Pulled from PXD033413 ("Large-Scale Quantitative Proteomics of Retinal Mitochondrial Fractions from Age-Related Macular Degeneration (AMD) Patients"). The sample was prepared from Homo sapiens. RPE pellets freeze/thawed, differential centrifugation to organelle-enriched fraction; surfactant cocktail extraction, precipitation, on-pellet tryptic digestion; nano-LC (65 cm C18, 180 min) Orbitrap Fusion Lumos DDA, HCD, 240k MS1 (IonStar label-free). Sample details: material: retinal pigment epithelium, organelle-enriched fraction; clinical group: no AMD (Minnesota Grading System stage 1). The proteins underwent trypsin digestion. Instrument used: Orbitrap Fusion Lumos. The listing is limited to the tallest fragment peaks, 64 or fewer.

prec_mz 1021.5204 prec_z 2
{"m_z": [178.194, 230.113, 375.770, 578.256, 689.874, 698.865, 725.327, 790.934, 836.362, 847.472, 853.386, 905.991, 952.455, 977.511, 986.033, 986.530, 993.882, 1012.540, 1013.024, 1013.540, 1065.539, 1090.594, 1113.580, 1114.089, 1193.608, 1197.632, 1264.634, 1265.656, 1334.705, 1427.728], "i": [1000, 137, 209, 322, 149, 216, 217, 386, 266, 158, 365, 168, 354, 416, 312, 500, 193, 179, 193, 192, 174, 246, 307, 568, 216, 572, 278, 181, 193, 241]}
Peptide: KVTQSAYAQIVQFGMNEK (good)
Chemical formula: C90H144N24O28S | Mass error: -2.0 ppm | Intensity explained: 32% | Backbone bonds with an ion: 7 of 17 | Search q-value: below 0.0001 | Source protein: Mitochondrial inner membrane m-AAA protease component AFG3L2 (AFG3L2, Q9Y4W6) | Species: Homo sapiens | Residues the ladder does not order: K1-Y7, G14-K18
Peak identities: y5 = 578.256; y6 = 725.327; y7-NH3 = 836.362; y7 = 853.386; y8 = 952.455; b9 = 977.511; y9 = 1065.539; b10 = 1090.594; y10 = 1193.608; y11 = 1264.634